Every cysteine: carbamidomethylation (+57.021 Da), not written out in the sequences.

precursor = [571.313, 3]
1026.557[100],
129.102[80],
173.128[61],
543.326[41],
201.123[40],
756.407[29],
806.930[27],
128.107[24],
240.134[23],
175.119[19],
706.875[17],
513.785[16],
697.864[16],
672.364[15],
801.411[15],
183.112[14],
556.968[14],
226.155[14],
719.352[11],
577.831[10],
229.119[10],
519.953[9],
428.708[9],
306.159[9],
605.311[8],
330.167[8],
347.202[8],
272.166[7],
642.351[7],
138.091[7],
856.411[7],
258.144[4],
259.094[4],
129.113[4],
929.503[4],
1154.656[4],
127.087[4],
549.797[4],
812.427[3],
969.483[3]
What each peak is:
- y1 +R, 175.119
- y3 +AT, 347.202
- y5 +PV, 543.326
- y5^2+, 272.166
- y6 +E, 672.364
- y7 +E, 801.411
- y8 +K, 929.503
- y9 +P, 1026.557
- y9^2+, 513.785
- y10 +K, 1154.656
- y10^2+, 577.831
- y11^2+ +E, 642.351
- y12^2+ +E, 706.875
- y13^2+ +V, 756.407
- y14^2+ +T, 806.930
- b2 +VT, 201.123
- y12-18^2+, 697.864
- b2-18, 183.112
- a2, 173.128
- internal KP, 226.155
- internal VE, 229.119
- internal EK-18, 240.134
- internal EK, 258.144
- internal EE, 259.094
- internal TVE, 330.167
- immonium R, 129.113
Putative peptide: VTVEEKPKEEPVATR
Probability correct: 0.99
Modifications: none
Theoretical neutral mass: 1710.9152 Da
Matched intensity: 73%
Bonds covered: 12 of 14
From protein: non-specific serine/threonine protein kinase (DPMN_004239, A0A9D4MPZ4)
Location: 166-180
Precursor neutral mass: 1710.917 Da

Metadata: Sampled organism(s): Dreissena polymorpha. Digest: trypsin. Mass spectrometer: Q Exactive.